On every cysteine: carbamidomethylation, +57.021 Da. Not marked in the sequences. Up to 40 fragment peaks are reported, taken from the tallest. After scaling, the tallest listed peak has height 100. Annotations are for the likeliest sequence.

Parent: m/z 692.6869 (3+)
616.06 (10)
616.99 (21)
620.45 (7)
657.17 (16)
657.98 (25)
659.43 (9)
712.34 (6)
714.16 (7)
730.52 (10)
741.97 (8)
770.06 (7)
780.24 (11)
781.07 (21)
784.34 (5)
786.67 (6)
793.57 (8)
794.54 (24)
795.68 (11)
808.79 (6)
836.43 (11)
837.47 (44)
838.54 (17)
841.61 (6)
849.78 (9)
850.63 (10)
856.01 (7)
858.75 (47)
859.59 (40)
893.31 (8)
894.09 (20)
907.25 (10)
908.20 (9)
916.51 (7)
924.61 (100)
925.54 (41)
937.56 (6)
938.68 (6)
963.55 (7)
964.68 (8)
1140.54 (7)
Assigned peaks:
616.99 → y(14)^3
620.45 → b(10)^2
659.43 → y(5)-H2O
794.54 → y(12)^2
837.47 → y(6)
838.54 → y(6) isotope
858.75 → y(13)^2
907.25 → b(14)^2
924.61 → y(14)^2
963.55 → b(15)^2
1140.54 → b(9)
First choice: DLMEEK[Label:2H(4)]FDQVCQWVLK[Label:2H(4)] - 80%

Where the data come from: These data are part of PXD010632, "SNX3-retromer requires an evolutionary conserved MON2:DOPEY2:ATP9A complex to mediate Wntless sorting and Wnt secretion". The sample under study is from Homo sapiens. Peptides were generated by digestion with trypsin. How were the spectra acquired? On LTQ Orbitrap Velos, using CID. The fragment scans are low resolution (about ±0.5 m/z).